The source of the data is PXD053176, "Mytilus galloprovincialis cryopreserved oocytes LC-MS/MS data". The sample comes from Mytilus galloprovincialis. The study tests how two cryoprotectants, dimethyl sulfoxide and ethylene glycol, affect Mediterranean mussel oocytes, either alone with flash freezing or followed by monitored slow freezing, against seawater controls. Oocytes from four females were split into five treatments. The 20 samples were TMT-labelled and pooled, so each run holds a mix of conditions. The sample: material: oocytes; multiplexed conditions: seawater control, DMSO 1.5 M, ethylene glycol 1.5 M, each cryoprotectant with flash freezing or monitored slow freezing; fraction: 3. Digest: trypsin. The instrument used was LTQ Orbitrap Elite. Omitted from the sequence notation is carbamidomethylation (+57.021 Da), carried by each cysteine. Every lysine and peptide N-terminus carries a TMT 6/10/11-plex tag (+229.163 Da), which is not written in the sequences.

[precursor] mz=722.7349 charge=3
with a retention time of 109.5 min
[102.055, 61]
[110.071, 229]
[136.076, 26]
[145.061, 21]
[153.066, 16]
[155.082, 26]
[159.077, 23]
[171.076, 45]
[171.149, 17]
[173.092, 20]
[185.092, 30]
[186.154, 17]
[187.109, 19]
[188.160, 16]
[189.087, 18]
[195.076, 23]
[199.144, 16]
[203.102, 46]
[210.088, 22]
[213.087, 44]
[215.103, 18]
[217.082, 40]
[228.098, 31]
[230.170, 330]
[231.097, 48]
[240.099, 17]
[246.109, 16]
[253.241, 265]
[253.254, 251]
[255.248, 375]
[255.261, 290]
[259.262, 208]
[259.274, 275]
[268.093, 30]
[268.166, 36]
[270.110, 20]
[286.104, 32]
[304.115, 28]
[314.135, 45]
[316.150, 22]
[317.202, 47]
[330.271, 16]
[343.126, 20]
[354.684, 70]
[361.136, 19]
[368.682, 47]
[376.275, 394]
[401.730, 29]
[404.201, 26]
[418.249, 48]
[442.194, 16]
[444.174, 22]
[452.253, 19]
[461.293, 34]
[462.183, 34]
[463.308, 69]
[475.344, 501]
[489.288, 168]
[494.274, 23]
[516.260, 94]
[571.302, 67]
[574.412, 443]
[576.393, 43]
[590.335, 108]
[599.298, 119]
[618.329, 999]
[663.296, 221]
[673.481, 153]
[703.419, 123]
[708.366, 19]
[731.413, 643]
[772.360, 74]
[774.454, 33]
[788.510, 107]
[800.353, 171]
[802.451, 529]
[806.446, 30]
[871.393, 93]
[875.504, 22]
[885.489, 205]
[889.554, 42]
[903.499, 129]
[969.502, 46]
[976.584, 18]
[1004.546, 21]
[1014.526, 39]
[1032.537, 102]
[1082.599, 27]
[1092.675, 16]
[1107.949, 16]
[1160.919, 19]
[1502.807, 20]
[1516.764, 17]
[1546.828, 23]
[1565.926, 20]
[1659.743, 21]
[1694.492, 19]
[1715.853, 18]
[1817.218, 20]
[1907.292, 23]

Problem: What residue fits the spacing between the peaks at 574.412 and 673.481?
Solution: They sit 99.069 apart, and that matches valine (V) (residue mass 99.068).

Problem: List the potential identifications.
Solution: STAELATETGSTDVVVK
Match confidence: 0.99

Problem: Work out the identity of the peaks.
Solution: 102.06 [immonium E]; 145.06 [internal GS]; 155.08 [internal TA-H2O]; 159.08 [internal TG]; 171.08 [internal ST-H2O]; 171.15 [internal VV-CO]; 173.09 [internal TA]; 187.11 [internal DV-CO]; 189.09 [internal ST]; 199.14 [internal VV]; 203.10 [internal TE-CO]; 213.09 [internal TE-H2O]; 215.10 [internal DV]; 217.08 [internal TD]; 228.10 [internal TGS-H2O]; 230.17 [intact tag]; 231.10 [internal TE]; 246.11 [internal TGS]; 286.10 [internal STD-H2O]; 304.12 [internal STD]; 316.15 [internal TDV]; 317.20 [b1]; 361.14 [internal GSTD]; 376.28 [y1]; 418.25 [b2]; 461.29 [a3]; 475.34 [y2]; 489.29 [b3]; 574.41 [y3]; 590.34 [a4]; 618.33 [b4]; 673.48 [y4]; 703.42 [a5]; 731.41 [b5]; 774.45 [a6]; 788.51 [y5]; 802.45 [b6]; 875.50 [a7]; 885.49 [b7-H2O]; 889.55 [y6]; 903.50 [b7]; 976.58 [y7]; 1004.55 [a8]; 1014.53 [b8-H2O]; 1032.54 [b8]
Probably mixed in: DNGM(+15.99)HAVIIYDDLSK, 3+, precursor 722.38. Ions: 463.31 [y2]; 516.26 [b3]; 576.39 [y3]; 663.30 [b4]; 800.35 [b5]; 806.45 [y5]; 871.39 [b6]; 969.50 [y6]; 1082.60 [y7]